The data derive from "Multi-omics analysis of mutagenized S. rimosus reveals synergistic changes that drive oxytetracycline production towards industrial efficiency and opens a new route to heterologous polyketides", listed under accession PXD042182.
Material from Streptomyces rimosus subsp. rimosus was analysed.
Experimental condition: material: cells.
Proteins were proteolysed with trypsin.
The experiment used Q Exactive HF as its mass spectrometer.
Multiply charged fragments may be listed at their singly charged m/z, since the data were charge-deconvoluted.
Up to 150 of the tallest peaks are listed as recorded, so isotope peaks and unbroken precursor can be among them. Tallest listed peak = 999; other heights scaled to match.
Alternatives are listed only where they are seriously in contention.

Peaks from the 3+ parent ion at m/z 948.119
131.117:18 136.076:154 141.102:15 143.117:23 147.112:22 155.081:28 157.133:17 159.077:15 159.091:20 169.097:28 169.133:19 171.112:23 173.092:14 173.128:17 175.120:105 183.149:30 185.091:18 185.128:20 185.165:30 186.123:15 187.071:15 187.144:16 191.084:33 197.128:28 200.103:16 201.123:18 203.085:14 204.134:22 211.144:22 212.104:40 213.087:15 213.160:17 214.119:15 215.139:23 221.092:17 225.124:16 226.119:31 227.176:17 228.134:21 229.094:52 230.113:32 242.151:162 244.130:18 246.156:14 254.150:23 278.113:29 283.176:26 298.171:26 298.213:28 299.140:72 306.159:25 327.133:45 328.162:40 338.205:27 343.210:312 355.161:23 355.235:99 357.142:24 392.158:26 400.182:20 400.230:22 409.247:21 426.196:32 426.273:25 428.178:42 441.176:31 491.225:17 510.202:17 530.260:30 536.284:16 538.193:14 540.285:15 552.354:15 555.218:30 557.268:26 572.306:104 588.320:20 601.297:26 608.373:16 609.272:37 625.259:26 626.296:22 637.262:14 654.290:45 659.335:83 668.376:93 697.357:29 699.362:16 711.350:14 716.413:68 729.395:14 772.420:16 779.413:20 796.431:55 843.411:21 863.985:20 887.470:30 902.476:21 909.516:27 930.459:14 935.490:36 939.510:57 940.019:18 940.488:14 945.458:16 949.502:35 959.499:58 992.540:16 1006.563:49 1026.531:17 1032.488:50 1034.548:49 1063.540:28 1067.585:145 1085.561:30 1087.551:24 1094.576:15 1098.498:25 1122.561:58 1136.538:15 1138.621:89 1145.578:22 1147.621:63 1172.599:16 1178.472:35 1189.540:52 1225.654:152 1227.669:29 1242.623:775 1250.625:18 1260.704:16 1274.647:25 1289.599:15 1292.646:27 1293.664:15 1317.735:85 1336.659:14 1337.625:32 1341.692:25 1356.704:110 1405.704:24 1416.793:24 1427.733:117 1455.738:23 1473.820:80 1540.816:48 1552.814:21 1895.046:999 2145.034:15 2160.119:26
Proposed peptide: AMGDAGMTMTQTAAVIGTAQYLSPEQAK 0.90
Modifications: none; Theoretical neutral mass: 2841.3347 Da; Intensity explained: 9%; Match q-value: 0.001; Protein: non-specific serine/threonine protein kinase (pknB1, A0ABY3Z2C0); Protein positions: 162-189; Observed mass: 2841.335 Da; Residues whose order the peaks leave open: A1-M2, G3-V15, G17-A19, P24-A27
Fragment assignments: 136.076 Y immonium, 572.306 y5, 659.335 y6, 935.490 y8, 1178.472 b12-H2O, 1063.540 y9, 1292.646 y12, 1274.647 y12-H2O, 1405.704 y13, 147.112 y1, 779.413 y15-H2O++, 201.123 y2-NH3, 772.420 y7, 203.085 b2